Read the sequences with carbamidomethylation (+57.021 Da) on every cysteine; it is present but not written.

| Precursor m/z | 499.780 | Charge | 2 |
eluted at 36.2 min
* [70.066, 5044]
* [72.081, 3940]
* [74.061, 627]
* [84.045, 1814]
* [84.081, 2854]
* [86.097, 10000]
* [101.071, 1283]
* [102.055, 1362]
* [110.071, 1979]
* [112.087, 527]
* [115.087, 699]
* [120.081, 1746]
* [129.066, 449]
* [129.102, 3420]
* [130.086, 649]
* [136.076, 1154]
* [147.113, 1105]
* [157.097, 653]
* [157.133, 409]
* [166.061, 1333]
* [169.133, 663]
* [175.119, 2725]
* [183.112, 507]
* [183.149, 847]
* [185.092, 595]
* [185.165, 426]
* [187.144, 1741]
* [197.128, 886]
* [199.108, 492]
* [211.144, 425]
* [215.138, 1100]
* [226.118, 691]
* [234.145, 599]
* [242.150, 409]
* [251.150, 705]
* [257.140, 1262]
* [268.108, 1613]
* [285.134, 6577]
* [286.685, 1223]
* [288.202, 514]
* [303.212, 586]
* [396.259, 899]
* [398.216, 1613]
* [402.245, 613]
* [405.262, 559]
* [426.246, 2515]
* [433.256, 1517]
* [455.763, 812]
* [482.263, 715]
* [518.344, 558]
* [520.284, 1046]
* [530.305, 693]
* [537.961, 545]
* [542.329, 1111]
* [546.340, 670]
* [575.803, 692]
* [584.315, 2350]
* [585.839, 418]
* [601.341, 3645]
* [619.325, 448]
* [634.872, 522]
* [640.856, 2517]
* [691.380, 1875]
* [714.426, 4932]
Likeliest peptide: FHLAQGLGR
Probability: 99%
Other candidates: none close
Mods: none
Chemical formula: C45H71N15O11
Bonds covered: 6 of 8
Protein's organism: Nasonia vitripennis
Order not shown by the fragments: G6-G8
Explained peaks:
y1: 175.119
y4: 402.245
y5: 530.305
y6: 601.341
y7: 714.426
y8++: 426.246
b2: 285.134
b3: 398.216
y6-NH3: 584.315
a2: 257.140
int. HL: 251.150
Q-NH3 immonium: 84.045
L/I immonium: 86.097
Q immonium: 101.071
H immonium: 110.071
R-NH3 immonium: 112.087
F immonium: 120.081

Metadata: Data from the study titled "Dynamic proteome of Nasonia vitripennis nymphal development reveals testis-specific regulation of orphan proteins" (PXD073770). Sample from Nasonia vitripennis. Proteins were digested with trypsin. The data come from Q Exactive HF.